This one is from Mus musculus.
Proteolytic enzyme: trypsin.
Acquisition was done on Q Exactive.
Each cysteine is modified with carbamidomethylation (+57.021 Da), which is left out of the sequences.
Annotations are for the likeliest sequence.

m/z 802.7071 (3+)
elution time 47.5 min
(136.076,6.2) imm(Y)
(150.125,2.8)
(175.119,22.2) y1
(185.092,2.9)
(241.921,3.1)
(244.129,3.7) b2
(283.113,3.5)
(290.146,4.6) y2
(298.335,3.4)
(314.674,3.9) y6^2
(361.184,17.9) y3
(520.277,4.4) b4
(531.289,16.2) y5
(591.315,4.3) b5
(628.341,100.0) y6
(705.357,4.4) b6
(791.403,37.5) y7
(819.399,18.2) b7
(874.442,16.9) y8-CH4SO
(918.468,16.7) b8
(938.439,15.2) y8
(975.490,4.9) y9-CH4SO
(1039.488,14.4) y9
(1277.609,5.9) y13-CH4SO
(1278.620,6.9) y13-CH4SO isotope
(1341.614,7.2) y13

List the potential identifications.
1) KDLYANNVM[Oxidation]SGGTTM[Oxidation]YPGIADR, 0.99

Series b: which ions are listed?
b2, b4, b5, b6, b7 and b8.

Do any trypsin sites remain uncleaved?
1, namely after K1.